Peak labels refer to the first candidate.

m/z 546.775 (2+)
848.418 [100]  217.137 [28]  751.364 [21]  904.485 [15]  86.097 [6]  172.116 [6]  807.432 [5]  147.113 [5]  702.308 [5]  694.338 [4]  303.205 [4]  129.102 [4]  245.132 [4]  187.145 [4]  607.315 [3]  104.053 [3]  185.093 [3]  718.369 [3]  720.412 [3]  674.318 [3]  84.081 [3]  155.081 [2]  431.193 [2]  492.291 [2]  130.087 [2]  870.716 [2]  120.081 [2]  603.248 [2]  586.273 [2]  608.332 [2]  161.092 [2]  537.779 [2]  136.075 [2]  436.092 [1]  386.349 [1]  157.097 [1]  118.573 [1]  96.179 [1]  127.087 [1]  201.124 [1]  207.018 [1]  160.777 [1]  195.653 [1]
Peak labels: 147.11 (y1); 303.21 (y3); 694.34 (y6); 751.36 (y7); 848.42 (y8); 245.13 (b2); 129.10 (y1-H2O); 130.09 (y1-NH3); 217.14 (a2); 127.09 (int(PG-CO)); 155.08 (int(PG)); 157.10 (int(GV)); 431.19 (int(PGFE)); 84.08 (imm. K-NH3); 86.10 (imm. L/I); 104.05 (imm. M); 120.08 (imm. F)
Best match: MIPGFEDGVK
Conf.: high, 99%
Bonds covered: 5 of 9 | Observed mass: 1091.535 Da | Order not shown by the fragments: M1-I2, F5-D7, G8-V9

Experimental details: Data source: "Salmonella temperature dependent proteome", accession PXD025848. Species of origin: Salmonella enterica subsp. enterica serovar Typhimurium str. 14028S. Proteins were cut into peptides with trypsin. The mass spectrometer was Q Exactive.